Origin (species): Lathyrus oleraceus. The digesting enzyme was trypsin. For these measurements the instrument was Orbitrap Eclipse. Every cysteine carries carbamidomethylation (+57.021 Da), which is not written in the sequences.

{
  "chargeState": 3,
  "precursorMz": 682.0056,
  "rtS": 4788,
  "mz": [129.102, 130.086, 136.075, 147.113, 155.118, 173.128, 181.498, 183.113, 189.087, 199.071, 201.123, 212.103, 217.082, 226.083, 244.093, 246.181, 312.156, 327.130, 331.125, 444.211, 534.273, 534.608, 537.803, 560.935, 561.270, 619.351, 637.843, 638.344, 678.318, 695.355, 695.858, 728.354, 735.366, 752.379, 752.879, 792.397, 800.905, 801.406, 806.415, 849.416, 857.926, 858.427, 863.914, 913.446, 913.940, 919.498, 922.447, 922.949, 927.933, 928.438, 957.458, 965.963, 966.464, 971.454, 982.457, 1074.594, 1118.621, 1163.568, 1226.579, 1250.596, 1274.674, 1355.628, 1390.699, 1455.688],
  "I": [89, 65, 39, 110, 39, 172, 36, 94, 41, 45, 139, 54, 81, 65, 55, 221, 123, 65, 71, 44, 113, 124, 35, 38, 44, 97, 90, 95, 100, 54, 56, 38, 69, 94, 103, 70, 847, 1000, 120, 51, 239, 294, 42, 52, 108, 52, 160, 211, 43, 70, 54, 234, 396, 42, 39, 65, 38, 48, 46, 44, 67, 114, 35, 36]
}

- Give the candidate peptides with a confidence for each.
  LSENPNDAEALRDLMEVK
Estimated probability: 99%

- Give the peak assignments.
  129.102: y1-H2O, 130.086: y1-NH3, 147.113: y1, 173.128: a2, 183.113: b2-H2O, 189.087: internal SE-CO, 199.071: internal SE-H2O, 201.123: b2, 212.103: internal NP, 217.082: internal SE, 226.083: internal EN-H2O, 244.093: internal EN, 246.181: y2, 312.156: b3-H2O, 327.130: internal PND, 331.125: internal SEN, 444.211: b4, 537.803: y9++, 619.351: y5, 637.843: y11++, 638.344: y11++ 13C, 695.355: y12++, 695.858: y12++ 13C, 752.379: y13++, 752.879: y13++ 13C, 792.397: y14-NH3++, 800.905: y14++, 801.406: y14++ 13C, 849.416: y15-NH3++, 857.926: y15++, 858.427: y15++ 13C, 913.446: y16-H2O++, 913.940: y16-NH3++, 922.447: y16++, 922.949: y16++ 13C, 957.458: y17-NH3++, 965.963: y17++, 966.464: y17++ 13C, 1074.594: y9, 1274.674: y11

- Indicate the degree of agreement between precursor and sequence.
  Compared with the calculated m/z (682.0054), the error amounts to +0.3 ppm.